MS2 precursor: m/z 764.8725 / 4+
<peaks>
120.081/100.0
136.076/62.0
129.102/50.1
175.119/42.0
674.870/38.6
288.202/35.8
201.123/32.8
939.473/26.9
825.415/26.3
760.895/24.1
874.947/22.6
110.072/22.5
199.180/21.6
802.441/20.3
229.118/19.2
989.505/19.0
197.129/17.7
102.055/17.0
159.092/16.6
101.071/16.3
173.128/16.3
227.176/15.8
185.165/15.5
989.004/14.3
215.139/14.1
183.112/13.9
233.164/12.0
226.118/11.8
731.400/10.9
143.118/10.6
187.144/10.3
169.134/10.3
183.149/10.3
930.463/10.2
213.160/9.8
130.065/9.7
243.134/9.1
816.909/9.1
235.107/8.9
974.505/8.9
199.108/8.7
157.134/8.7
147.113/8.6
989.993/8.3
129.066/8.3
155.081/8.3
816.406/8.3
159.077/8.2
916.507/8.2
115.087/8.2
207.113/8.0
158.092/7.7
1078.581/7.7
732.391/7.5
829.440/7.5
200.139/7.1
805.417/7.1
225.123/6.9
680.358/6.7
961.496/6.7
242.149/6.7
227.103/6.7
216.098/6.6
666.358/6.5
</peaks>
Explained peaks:
y1 175.119
y2 288.202
y6 731.400
y7 802.441
y9 1078.581
y11++ 674.870
y12++ 732.391
y13++ 760.895
y14++ 825.415
y15++ 874.947
y16++ 939.473
y17++ 989.004
b2 235.107
y1-NH3 158.092
y11-NH3++ 666.358
y14-H2O++ 816.406
y14-NH3++ 816.909
y16-H2O++ 930.463
a2 207.113
int(TV-CO) 173.128
int(TV-H2O) 183.112
int(LV-CO) 185.165
int(TV) 201.123
int(LV) 213.160
int(EL-CO) 215.139
int(NT) 216.098
int(EL-H2O) 225.123
int(VE) 229.118
int(EL) 243.134
immonium E 102.055
immonium F 120.081
immonium Y 136.076
y17++ 13C 989.505
Best hit: FSSGYYDFLVEVEGDNRYIANTVELR
Posterior probability: 99%
Alternatives: -
Chemical formula: C138H202N34O45; Precursor error: +1.5 ppm; Intensity explained: 65%; Stretches of unproven order: F1-S2, S3-L9, N16-R17, Y18-I19, N21-E24

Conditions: organism=Homo sapiens. Conditions of this sample: material: fibroblast cells; treatment: interleukin 1-beta; extract: nuclear protein fraction; method: data-dependent LC-MS/MS, Q Exactive, label-free. The protease used was trypsin. The spectra were recorded with HCD fragmentation.